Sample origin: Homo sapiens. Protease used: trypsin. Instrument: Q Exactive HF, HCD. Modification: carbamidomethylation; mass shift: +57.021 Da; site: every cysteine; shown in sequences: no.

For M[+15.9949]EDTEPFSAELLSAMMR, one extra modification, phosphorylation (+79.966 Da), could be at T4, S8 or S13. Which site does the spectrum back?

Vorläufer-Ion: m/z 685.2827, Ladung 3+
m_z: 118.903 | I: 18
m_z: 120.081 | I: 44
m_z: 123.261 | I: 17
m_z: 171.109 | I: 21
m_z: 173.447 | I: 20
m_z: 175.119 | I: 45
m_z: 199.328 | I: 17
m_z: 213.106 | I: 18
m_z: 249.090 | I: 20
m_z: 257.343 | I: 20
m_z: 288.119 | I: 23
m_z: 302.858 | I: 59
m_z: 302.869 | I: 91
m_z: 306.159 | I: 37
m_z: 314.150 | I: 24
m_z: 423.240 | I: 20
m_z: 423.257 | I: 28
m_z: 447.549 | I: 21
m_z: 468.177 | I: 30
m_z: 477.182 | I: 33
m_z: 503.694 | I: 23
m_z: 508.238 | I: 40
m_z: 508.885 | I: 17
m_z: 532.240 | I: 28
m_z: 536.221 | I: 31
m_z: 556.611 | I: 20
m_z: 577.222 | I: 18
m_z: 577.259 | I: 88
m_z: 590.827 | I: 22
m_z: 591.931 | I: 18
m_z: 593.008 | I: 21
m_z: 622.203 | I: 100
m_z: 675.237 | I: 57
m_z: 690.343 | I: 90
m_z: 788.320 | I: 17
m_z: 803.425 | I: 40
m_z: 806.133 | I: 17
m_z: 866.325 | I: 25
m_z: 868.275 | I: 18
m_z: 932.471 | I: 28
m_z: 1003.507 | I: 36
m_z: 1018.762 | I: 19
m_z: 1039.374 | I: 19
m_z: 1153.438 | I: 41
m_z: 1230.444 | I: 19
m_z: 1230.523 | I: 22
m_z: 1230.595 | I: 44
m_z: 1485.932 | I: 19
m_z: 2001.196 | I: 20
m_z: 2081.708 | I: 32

Judged by y5 at 675.237, y6 at 788.320 and b10 at 1153.438, the fit is to S13 and not to S8. The assignment to S13 agrees with b5 at 622.203, y5 at 675.237 and b10 at 1153.438, while the assignment to T4 does not. The location is S13: M[+15.9949]EDTEPFSAELLS[+79.9663]AMMR.

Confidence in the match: near certain, 99%
Identified fragments:
mz,ion
120.081,immonium F
175.119,y1
249.090,a2
288.119,internal SAE
306.159,y2
508.238,y4
532.240,internal PFSAE
577.259,y5-H3PO4
622.203,b5
675.237,y5
690.343,y6-H3PO4
788.320,y6
803.425,y7-H3PO4
866.325,b7
932.471,y8-H3PO4
1003.507,y9-H3PO4
1153.438,b10